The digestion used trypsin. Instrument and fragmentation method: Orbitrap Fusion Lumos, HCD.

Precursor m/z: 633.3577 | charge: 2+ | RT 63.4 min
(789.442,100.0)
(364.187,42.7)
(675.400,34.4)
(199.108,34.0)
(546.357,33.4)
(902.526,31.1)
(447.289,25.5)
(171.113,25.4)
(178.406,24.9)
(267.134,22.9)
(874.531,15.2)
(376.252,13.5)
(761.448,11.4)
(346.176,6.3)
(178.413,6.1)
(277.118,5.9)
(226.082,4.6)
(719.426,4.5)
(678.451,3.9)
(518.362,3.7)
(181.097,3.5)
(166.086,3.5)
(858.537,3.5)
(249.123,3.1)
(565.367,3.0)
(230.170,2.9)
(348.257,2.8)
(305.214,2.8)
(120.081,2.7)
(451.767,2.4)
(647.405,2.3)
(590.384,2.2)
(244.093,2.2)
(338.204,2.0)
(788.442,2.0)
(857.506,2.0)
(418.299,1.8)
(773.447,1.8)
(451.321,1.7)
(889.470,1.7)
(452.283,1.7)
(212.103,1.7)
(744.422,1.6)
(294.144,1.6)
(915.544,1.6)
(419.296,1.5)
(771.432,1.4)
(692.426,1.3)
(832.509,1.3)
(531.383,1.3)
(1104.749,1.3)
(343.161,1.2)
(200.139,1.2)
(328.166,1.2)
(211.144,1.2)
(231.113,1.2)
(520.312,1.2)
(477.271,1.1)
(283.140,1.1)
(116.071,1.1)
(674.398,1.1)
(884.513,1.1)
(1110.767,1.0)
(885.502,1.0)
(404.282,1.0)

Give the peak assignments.
166.09 [y1 +F], 267.13 [y2 +T], 364.19 [y3 +P], 477.27 [y4 +L], 376.25 [b1 +[TMTpro]-A], 447.29 [b2 +A], 546.36 [b3 +V], 675.40 [b4 +E], 789.44 [b5 +N], 902.53 [b6 +L], 249.12 [y2-H2O], 346.18 [y3-H2O], 771.43 [b5-H2O], 884.51 [b6-H2O], 885.50 [b6-NH3], 348.26 [a1], 419.30 [a2], 518.36 [a3], 647.41 [a4], 761.45 [a5], 874.53 [a6], 171.11 [internal-AV], 181.10 [internal-PT-H2O], 199.11 [internal-PT], 211.14 [internal-LP], 226.08 [internal-EN-H2O], 244.09 [internal-EN], 343.16 [internal-VEN], 120.08 [F immonium], 305.21 [cleaved tag]

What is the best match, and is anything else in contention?
#1 [TMTpro]-AAVENLPTF: 99%

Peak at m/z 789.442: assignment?
The peak at m/z 789.442 is the ion b5, which here means the first 5 residues (AAVEN), charge 1+.

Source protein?
Importin subunit beta-1 (KPNB1, Q14974), residues 28 to 36.

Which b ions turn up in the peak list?
b1, b2, b3, b4, b5 and b6.